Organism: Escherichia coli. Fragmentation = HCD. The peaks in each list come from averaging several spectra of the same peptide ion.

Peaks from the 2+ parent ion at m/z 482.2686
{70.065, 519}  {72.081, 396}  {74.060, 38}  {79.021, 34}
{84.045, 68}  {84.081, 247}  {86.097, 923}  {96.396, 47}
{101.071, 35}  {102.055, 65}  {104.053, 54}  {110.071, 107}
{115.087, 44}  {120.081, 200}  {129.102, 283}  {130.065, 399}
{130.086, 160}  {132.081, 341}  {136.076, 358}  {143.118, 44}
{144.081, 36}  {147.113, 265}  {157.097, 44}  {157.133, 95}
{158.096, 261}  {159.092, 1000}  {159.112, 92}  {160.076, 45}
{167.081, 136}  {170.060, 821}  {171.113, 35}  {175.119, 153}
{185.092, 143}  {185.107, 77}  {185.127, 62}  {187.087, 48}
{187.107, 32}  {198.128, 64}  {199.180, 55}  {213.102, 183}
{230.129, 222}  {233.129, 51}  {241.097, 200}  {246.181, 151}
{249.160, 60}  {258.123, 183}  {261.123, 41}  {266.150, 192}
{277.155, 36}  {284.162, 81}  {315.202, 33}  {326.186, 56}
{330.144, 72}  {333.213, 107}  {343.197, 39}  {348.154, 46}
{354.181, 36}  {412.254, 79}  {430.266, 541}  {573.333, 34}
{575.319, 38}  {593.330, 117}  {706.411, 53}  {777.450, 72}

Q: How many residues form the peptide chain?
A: 8 residues in total.

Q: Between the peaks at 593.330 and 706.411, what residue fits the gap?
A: The separation is 113.081, consistent with leucine or isoleucine (L/I) at residue mass 113.084.

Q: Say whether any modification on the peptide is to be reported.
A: Nope.

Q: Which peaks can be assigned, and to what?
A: imm(W) = 159.092; imm(L/I) = 86.097; y4 = 430.266; imm(P) = 70.065; imm(V) = 72.081; imm(Y) = 136.076; y1-H2O = 129.102; y1 = 147.113; imm(K-NH3) = 84.081; a2 = 230.129; internal PSV-H2O = 266.150; b2 = 258.123; y1-NH3 = 130.086; y2 = 246.181; internal PS = 185.092; internal PS-H2O = 167.081; y5 = 593.330; y3 = 333.213; internal AI-CO = 157.133; internal SV-CO = 159.112; internal PSV = 284.162; y4-H2O = 412.254; internal YPS-H2O = 330.144; y7 = 777.450; internal AI = 185.127; internal IY-CO = 249.160; y6 = 706.411; internal YP-CO = 233.129; internal YPS = 348.154; internal PS-CO = 157.097; internal YP = 261.123; y5-H2O = 575.319; internal IY = 277.155; y3-H2O = 315.202; internal SV = 187.107

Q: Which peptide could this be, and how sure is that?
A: {"WAIYPSVK": 0.99}